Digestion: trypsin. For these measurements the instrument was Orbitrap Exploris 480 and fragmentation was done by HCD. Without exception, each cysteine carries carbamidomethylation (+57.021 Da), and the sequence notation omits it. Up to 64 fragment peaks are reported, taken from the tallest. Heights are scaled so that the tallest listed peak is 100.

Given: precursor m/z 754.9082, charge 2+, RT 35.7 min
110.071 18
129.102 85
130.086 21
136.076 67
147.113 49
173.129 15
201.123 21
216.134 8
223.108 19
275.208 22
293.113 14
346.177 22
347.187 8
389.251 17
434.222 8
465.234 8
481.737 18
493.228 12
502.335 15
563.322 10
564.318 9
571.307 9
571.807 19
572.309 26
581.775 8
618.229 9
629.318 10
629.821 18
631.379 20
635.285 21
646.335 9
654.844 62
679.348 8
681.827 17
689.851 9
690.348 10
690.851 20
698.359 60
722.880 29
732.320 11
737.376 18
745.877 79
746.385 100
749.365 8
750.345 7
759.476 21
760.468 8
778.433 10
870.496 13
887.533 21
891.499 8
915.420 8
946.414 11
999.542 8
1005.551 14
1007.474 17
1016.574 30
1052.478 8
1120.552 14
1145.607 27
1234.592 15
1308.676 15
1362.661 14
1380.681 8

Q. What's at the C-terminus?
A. Lysine, K.

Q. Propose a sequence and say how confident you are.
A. LSYEEQKELNKK
Posterior probability: 0.90

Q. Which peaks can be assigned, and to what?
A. 129.10 [y1-H2O], 130.09 [y1-NH3], 136.08 [Imm-Y], 147.11 [y1], 173.13 [a2], 201.12 [b2], 275.21 [y2], 293.11 [int(YE)], 346.18 [b3-H2O], 389.25 [y3], 465.23 [a4], 493.23 [b4], 502.34 [y4], 631.38 [y5], 646.34 [y10-NH3^2], 654.84 [y10^2], 689.85 [y11-NH3^2], 690.35 [y11-NH3^2 iso1], 698.36 [y11^2], 732.32 [b6-H2O], 746.39 [precursor-NH3^2], 759.48 [y6], 870.50 [y7-NH3], 887.53 [y7], 999.54 [y8-NH3], 1007.47 [b8], 1016.57 [y8], 1120.55 [b9], 1145.61 [y9], 1234.59 [b10], 1308.68 [y10]

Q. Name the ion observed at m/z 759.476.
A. m/z 759.476 is labelled y6, which refers to the last 6 residues (KELNKK), charge 1+.

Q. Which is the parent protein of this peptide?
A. Probable ATP-binding protein YbiT (yheS_3, A0A6N2VBF4, Bacteroides intestinalis), residues 570 to 581 (shared; other genes: 7).

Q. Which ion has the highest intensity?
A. m/z 746.385 is labelled precursor-NH3^2, which refers to the whole peptide after loss of ammonia.